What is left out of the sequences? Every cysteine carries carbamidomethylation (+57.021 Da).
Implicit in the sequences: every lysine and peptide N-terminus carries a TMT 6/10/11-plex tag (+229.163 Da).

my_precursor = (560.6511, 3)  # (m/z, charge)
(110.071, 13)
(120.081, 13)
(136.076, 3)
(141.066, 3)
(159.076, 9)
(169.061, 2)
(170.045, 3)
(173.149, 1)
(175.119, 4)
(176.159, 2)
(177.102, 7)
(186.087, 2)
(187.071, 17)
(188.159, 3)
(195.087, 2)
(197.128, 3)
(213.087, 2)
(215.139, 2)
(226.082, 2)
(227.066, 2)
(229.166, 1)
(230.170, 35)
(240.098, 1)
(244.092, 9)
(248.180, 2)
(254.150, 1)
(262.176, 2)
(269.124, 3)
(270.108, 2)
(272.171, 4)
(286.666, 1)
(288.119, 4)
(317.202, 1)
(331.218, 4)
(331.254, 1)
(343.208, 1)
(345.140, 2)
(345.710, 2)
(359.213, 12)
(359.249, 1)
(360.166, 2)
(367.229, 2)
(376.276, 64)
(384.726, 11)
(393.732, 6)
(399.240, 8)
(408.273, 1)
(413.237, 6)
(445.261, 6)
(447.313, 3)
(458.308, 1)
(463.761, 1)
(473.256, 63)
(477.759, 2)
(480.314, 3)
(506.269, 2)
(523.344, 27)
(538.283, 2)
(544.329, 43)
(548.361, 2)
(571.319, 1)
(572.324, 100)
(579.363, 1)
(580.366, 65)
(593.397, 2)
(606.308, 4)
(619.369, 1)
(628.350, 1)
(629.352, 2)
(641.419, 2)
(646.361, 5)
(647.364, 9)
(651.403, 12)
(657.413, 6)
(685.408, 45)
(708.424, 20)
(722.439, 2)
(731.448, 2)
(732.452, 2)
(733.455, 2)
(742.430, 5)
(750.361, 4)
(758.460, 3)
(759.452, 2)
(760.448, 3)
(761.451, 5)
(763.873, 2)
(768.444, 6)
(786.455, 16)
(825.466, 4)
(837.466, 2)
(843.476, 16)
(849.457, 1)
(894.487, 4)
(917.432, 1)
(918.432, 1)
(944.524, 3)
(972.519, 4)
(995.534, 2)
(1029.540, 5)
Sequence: ENVLTGEGAGFK (99%)
PTMs: only the fixed ones
Molecular formula: C69[13C]8H124N16[15N]2O23
Theoretical neutral mass: 1678.9296 Da
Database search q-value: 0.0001
Neutral mass: 1678.931 Da
Order not fixed by the main ion series: none
What each peak is: y1 376.28, y2 523.34, y2 2+ 262.18, y3 580.37, y4 651.40, y5 708.42, y6 837.47, y7 894.49, y8 995.53, b1 359.21, b2 473.26, b3 572.32, b4 685.41, b5 786.46, b6 843.48, b7 972.52, b8 1029.54, y1-NH3 359.25, b5-H2O 768.44, b6-H2O 825.47, a1 331.22, a2 445.26, a3 544.33, a4 657.41, a5 758.46, a7 944.52, internal TG-H2O 141.07, internal TG 159.08, internal GE-H2O 169.06, internal GAG 186.09, internal GE 187.07, internal LT-H2O 197.13, internal LT 215.14, internal GEG-H2O 226.08, internal GEG 244.09, internal TGE-H2O 270.11, internal TGE 288.12, internal TGEG 345.14, imm(F) 120.08, intact tag 230.17

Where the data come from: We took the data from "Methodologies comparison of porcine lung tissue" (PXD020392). Sample origin: Sus scrofa domesticus. The protease used was trypsin. The mass spectrometer used was Orbitrap Fusion Lumos, with HCD as the fragmentation method.